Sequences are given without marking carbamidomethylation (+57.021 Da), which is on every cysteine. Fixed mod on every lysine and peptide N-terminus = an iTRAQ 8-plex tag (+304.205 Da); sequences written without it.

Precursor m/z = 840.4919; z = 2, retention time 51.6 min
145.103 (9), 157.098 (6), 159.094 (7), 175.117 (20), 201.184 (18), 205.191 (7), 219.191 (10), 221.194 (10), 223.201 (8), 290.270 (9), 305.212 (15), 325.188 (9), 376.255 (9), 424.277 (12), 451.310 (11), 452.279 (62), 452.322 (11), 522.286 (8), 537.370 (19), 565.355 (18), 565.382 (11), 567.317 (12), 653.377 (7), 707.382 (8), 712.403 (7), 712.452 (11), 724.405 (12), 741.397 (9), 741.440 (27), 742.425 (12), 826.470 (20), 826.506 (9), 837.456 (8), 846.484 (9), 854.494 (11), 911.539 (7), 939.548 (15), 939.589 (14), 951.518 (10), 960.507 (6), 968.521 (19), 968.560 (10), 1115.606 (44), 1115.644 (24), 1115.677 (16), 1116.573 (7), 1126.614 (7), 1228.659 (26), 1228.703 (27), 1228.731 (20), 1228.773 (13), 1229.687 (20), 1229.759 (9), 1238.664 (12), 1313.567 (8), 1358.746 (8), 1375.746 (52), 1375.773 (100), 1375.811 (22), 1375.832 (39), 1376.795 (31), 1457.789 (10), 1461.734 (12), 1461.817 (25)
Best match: FLFNLPLNIER, probability 99%
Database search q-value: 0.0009
Organism: Felis catus
Precursor neutral mass: 1678.969 Da
Order not fixed by the main ion series: P6-I9
Annotation: b1 at 452.279, y9 at 1115.606, b9 at 1376.795, y10 at 1228.703, b4 at 826.470, y1 at 175.117, a2 at 537.370, b2 at 565.355, b5 at 939.548, tag ion at 305.212, a1 at 424.277, y6-NH3 at 724.405, y7 at 854.494, y8-NH3 at 951.518, y8 at 968.560, y7-NH3 at 837.456

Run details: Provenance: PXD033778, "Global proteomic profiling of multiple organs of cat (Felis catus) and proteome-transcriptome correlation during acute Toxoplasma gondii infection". Organism: Felis catus. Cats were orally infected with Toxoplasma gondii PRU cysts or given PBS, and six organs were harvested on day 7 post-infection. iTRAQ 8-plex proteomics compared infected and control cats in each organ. Recorded for this sample: time: 7 days post-infection. Peptides were produced with trypsin as the protease. The mass spectrometer used for acquisition was TripleTOF 5600.